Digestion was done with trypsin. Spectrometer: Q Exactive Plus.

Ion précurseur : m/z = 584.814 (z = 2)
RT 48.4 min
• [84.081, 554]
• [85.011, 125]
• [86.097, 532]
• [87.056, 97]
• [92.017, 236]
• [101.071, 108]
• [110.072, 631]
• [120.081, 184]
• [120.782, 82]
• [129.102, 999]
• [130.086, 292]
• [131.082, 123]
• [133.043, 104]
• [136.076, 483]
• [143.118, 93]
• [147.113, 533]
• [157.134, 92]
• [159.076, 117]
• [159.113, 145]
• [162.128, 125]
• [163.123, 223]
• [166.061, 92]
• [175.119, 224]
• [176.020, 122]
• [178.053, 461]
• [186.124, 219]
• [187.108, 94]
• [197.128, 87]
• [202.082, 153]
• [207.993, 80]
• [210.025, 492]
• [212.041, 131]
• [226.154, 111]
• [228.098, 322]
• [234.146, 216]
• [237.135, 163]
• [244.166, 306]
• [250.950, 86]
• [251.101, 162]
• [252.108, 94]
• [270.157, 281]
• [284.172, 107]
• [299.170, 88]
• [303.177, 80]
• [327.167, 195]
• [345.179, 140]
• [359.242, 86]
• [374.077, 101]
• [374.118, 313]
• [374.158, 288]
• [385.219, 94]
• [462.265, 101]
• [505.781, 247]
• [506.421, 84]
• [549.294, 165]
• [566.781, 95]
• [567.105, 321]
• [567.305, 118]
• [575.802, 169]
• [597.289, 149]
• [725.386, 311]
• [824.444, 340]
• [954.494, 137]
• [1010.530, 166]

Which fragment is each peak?
* 84.081 = imm K-17
* 120.081 = imm F
* 129.102 = y1-18
* 130.086 = y1-17
* 131.082 = a2
* 147.113 = y1
* 159.076 = b2
* 228.098 = b3-18
* 234.146 = y2
* 327.167 = b4-18
* 345.179 = b4
* 462.265 = y8(2+)
* 505.781 = y9(2+)
* 549.294 = y10(2+)
* 597.289 = y5
* 725.386 = y6

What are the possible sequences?
1. ASSVVKESFSK - 99%

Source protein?
GrpE protein homolog 1, mitochondrial (Mge1, Q9FLP3), residues 187 to 197; the same sequence is also encoded elsewhere (other genes: 6).

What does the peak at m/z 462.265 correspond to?
The ion at m/z 462.265 is y8(2+), corresponding to the last 8 residues (VVKESFSK), charge 2+.

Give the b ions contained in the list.
b2 and b4.